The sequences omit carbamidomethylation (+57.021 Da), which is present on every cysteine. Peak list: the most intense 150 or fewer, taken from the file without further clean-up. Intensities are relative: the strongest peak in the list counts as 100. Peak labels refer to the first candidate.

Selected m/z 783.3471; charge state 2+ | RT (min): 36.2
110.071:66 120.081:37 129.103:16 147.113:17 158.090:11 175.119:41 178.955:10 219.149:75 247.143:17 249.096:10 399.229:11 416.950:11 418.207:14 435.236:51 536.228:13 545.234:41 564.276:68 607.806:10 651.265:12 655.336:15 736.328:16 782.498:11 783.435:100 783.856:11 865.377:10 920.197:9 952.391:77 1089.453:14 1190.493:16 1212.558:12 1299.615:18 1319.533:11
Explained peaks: 175.119 (y1+ +R), 435.236 (y3+ +PY), 564.276 (y4+ +E), 736.328 (y6+ +GD), 865.377 (y7+ +E), 952.391 (y8+ +S), 1089.453 (y9+ +H), 545.234 (y9++), 1190.493 (y10+ +T), 1319.533 (y11+ +E), 247.143 (b2+ +FV), 158.090 (y1-NH3+), 418.207 (y3-NH3+), 536.228 (y9-H2O++), 651.265 (y11-H2O++), 219.149 (a2+), 110.071 (H immonium), 120.081 (F immonium)
Leading candidate: FVETHSEGDEPYR (confidence 0.99)
Calculated mass: 1564.6794 Da
Error: +0.2 ppm
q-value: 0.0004
Observed mass: 1564.680 Da

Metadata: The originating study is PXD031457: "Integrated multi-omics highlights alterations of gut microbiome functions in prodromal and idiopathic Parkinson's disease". Conditions of this sample: organism: human gut metagenome; material: feces. Peptides were generated by digestion with trypsin. Data acquired on Q Exactive HF.